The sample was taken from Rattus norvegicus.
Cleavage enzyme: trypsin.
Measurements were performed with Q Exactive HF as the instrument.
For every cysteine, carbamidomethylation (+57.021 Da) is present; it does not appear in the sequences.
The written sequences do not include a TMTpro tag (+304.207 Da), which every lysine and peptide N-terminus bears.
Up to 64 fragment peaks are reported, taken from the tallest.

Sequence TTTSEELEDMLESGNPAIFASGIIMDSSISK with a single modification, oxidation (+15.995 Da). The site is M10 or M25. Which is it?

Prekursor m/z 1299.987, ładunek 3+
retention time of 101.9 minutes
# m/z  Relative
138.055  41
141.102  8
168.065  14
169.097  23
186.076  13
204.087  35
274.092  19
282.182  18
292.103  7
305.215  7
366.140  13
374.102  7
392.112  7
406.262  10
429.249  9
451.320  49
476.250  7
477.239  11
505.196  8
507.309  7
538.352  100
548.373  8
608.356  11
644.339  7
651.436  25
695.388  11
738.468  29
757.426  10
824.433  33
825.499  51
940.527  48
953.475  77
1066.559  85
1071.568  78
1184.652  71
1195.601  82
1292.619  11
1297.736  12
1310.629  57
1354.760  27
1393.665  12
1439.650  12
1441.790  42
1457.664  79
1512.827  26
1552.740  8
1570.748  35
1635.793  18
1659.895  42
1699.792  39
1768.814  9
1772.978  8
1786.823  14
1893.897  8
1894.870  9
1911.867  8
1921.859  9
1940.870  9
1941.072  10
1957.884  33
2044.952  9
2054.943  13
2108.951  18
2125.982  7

M10 fits y7 at 1071.568, y8 at 1184.652 and b10 at 1457.664; the alternative, M25, fails to. The site turns out to be M10: TTTSEELEDM[Oxidation]LESGNPAIFASGIIMDSSISK.

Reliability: almost certain, 99%
Identified fragments: y1 451.320 | y2 538.352 | y3 651.436 | y4 738.468 | y5 825.499 | y6 940.527 | y7 1071.568 | y8 1184.652 | y9 1297.736 | y10 1354.760 | y11 1441.790 | y12 1512.827 | y13 1659.895 | y14 1772.978 | y16 1941.072 | b1 406.262 | b2 507.309 | b3 608.356 | b4 695.388 | b5 824.433 | b6 953.475 | b7 1066.559 | b8 1195.601 | b9 1310.629 | b10 1457.664 | b11 1570.748 | b12 1699.792 | b13 1786.823 | b15 1957.884 | b16 2054.943 | b17 2125.982 | b9-H2O 1292.619 | b10-CH4SO 1393.665 | b10-H2O 1439.650 | b11-H2O 1552.740 | b12-CH4SO 1635.793 | b13-H2O 1768.814 | b15-CH4SO 1893.897 | b15-NH3 1940.870 | b17-NH3 2108.951 | int PA-CO 141.102 | int PA 169.097 | int PAI 282.182 | int EDM[Oxidation]-H2O 374.102 | int EDM[Oxidation] 392.112 | int PAIF 429.249 | int LEDM[Oxidation] 505.196 | cleaved tag 305.215